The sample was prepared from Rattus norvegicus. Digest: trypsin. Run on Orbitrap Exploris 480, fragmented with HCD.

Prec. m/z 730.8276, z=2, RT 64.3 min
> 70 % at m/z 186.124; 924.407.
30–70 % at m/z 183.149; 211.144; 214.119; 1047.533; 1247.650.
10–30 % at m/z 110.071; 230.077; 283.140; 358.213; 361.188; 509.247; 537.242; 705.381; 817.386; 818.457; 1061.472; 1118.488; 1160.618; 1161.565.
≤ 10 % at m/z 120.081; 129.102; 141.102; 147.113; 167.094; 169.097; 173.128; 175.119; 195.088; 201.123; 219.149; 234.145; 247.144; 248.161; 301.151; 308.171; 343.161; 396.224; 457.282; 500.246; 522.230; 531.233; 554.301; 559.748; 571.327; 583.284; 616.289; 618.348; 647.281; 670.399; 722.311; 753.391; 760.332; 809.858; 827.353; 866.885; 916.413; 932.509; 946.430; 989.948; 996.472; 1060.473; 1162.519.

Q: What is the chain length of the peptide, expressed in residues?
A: Its length is 12 residues.

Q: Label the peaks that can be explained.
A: 175.119 is y1 +R, 827.353 is y6, 924.407 is y7 +P, 1061.472 is y8 +H, 531.233 is y8^2+, 1118.488 is y9 +G, 559.748 is y9^2+, 616.289 is y10^2+ +L, 230.077 is b2 +ND, 343.161 is b3 +L, 537.242 is b5 +GH, 522.230 is y8-18^2+, 509.247 is a5, 722.311 is precursor-17^2+, 308.171 is LGH internal, 110.071 is imm. H, 120.081 is imm. F

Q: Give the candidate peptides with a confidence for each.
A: NDLGHPFC[+45.9877]ENLR (0.99)

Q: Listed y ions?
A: y1, y6, y7, y8, y9 and y10.